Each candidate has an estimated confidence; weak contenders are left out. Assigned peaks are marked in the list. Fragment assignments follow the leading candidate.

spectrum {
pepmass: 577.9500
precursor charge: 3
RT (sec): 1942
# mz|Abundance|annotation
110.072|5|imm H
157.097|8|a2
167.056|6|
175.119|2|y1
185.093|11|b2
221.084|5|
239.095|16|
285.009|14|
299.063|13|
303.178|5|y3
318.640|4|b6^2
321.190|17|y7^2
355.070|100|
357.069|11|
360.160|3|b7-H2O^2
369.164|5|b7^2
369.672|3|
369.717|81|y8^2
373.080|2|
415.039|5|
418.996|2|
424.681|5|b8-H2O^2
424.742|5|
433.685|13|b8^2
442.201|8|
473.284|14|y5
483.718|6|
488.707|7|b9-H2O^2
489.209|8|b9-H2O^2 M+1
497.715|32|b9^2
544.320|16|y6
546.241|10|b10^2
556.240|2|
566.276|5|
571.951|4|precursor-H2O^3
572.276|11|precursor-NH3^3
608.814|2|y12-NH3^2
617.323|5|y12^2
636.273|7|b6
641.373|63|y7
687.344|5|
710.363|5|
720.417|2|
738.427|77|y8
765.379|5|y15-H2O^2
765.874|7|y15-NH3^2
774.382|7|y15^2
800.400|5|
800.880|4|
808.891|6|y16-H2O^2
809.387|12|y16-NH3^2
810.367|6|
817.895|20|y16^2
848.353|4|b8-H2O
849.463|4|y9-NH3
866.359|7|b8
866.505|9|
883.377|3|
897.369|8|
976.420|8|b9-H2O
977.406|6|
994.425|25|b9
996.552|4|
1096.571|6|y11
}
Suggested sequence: PSEANHTEQPPAGLGAR
Est. probability: 0.99
Modified residues: none; Monoisotopic mass: 1730.8336 Da; Cleavages seen: 12 of 16; Species: Homo sapiens

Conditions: Material from Homo sapiens was analysed. Fragmentation = HCD.